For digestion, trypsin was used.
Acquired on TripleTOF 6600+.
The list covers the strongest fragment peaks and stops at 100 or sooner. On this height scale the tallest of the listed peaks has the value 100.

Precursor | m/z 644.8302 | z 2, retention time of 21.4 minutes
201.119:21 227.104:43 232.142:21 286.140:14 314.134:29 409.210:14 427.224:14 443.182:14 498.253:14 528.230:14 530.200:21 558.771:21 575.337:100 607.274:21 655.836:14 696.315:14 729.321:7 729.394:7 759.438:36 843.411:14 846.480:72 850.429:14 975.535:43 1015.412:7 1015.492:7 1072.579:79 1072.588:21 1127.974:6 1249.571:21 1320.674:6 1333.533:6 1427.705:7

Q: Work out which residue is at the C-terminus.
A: The residue is arginine (R).

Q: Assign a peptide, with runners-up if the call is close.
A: ESPESIAPVFGR
Confidence: 99%

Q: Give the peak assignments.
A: 227.104 [internal PE], 232.142 [y2], 286.140 [a3], 314.134 [b3], 443.182 [b4], 498.253 [internal PESIA], 530.200 [b5], 575.337 [y5], 696.315 [b7-H2O], 759.438 [y7], 846.480 [y8], 975.535 [y9], 1072.579 [y10]

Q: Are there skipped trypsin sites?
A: No missed cleavages.

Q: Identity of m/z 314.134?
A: That peak, m/z 314.134, is b3: the first 3 residues (ESP), charge 1+.